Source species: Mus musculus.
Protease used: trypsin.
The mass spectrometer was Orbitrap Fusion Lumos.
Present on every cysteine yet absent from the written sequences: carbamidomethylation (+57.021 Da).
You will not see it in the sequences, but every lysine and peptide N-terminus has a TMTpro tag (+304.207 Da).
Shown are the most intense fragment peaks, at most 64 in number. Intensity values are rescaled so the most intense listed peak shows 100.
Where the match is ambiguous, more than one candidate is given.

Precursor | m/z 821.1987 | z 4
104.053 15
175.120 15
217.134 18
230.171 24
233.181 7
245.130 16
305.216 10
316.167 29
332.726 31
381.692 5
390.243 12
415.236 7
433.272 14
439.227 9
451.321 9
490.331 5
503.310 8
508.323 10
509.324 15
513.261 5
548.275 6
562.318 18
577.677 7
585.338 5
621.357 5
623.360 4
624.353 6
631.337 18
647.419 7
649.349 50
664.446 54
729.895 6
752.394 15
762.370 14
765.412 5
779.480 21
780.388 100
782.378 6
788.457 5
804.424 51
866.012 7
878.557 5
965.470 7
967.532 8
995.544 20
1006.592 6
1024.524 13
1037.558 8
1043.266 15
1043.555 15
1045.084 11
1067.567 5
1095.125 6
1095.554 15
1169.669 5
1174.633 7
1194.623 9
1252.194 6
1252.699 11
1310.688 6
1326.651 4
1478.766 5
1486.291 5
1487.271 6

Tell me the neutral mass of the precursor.
Using (m/z − 1.00728) × 4, the mass is 3280.766 Da.

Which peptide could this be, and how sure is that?
1) QESMPFAVVGSDKEYQVNGKR (0.90)

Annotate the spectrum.
M immonium (104.053), y1 (175.120), int. PF-CO (217.134), int. PF (245.130), intact tag (305.216), int. PFA (316.167), y3++ (332.726), int. PFAV (415.236), b1 (433.272), int. GK (490.331), y6++ (503.310), b2 (562.318), a3 (621.357), b3-H2O (631.337), y3-NH3 (647.419), b3 (649.349), y3 (664.446), a4 (752.394), b4-H2O (762.370), b4 (780.388), b6 (1024.524), b7 (1095.554), b8 (1194.623)

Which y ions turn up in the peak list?
y1, y3 and y6.

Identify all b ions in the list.
b1, b2, b3, b4, b6, b7 and b8.